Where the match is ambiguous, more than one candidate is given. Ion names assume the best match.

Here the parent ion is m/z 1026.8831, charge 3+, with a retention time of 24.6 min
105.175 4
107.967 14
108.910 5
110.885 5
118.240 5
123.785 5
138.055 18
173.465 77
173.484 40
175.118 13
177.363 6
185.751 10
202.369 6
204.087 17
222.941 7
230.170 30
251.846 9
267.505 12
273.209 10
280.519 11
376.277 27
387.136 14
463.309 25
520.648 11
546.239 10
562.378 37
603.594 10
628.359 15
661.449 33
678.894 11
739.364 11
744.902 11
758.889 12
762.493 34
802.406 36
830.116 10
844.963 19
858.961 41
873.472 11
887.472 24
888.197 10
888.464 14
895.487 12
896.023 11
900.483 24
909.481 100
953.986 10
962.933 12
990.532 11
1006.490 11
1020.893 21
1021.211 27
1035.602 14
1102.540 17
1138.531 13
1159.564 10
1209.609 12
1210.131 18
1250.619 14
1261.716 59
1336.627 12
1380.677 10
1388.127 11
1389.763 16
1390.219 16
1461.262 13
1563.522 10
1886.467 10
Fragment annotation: 376.28 [y1 +K(tmt)], 463.31 [y2 +S], 562.38 [y3 +V], 661.45 [y4 +V], 762.49 [y5 +T], 1035.60 [y7 +C(cam)L], 1261.72 [y9 +PE], 628.36 [b8^2], 758.89 [b10^2 +TC(cam)], 802.41 [b11^2 +S], 858.96 [b12^2 +L], 909.48 [b13^2 +T], 1102.54 [b16^2 +PEC(cam)], 1209.61 [b18^2 +LT], 900.48 [b13-H2O^2], 1250.62 [b19-NH3^2], 273.21 [a1], 1020.89 [parent-H2O^3], 1021.21 [parent-NH3^3], 387.14 [int. PEC(cam)], 230.17 [tag ion]
Best match: (tmt)-AQGGK(tmt)PEETC(cam)SLTPEC(cam)LTVVSK(tmt)
Confidence in the match: firm
Alternatives: none close
Mass error: -2.3 ppm; Explained intensity: 49%; Protein match: Tyrosine specific protein phosphatases domain-containing protein (CHLRE_07g325724v5, A0A2K3DJD8); Taxon: Chlamydomonas reinhardtii; Neutral mass: 3077.627 Da

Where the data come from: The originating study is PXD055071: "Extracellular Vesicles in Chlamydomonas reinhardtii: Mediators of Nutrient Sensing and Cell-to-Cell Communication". Sample: Chlamydomonas reinhardtii. Recorded for this sample: material: extracellular vesicles from culture medium. Digestion: trypsin. Acquisition: HCD on Orbitrap Fusion.